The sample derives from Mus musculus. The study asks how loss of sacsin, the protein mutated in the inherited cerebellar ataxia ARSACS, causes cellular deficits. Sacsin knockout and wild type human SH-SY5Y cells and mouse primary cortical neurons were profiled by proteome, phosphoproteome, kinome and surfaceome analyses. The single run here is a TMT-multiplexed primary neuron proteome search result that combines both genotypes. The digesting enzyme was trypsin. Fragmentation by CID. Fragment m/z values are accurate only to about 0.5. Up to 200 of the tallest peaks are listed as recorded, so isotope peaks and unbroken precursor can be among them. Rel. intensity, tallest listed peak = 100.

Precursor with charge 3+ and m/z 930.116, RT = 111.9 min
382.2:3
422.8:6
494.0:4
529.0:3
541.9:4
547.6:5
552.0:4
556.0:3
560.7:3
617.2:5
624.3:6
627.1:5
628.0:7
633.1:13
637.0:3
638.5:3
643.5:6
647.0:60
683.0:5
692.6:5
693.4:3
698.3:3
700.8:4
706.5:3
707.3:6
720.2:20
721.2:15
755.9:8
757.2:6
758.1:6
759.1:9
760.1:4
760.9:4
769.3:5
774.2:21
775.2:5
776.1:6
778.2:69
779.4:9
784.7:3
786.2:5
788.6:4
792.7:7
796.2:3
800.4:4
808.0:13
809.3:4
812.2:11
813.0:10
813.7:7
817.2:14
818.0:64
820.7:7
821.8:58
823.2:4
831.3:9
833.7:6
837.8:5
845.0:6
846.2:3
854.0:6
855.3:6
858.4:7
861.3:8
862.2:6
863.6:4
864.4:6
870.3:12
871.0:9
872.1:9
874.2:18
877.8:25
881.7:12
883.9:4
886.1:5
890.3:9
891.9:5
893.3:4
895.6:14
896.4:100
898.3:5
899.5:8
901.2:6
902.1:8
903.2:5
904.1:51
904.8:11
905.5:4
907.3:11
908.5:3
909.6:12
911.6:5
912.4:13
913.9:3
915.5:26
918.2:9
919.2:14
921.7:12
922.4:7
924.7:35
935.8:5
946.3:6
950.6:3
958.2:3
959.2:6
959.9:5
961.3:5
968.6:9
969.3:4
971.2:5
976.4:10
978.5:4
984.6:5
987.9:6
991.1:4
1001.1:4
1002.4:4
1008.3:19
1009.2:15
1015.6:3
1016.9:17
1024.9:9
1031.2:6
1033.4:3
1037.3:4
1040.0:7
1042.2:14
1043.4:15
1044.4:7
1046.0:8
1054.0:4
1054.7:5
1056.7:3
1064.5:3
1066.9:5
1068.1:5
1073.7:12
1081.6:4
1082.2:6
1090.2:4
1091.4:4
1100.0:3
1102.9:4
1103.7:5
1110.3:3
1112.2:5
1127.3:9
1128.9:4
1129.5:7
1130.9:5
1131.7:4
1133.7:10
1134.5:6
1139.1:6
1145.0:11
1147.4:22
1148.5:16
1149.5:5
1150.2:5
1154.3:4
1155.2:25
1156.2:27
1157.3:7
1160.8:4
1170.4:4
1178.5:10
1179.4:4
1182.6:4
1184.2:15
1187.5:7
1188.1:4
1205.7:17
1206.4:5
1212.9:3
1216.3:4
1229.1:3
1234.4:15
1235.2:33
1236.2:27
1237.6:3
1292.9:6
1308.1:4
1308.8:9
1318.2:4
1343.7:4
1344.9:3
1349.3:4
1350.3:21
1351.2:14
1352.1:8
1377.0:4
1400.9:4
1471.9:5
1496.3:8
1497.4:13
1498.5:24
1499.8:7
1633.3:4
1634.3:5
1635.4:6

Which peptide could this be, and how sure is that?
[TMT6plex]-EGLNGGGGGGGIHFDSPFEFGFTFR
Match confidence: 99%

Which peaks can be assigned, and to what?
- b15++, 778.2
- b13++, 647.0
- b16++, 821.8
- y9, 1147.4
- y6, 774.2
- b14++, 720.2
- y14++, 874.2
- y9 isotope, 1148.5
- y10, 1234.4
- b11, 1042.2
- y13++, 817.2
- y21++, 1073.7
- b16-H2O++, 812.2
- y5, 627.1
- y6 isotope, 775.2

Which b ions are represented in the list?
b11, b13, b14, b15 and b16.

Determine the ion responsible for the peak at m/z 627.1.
The signal at m/z 627.1 corresponds to y5, namely the last 5 residues (GFTFR), charge 1+.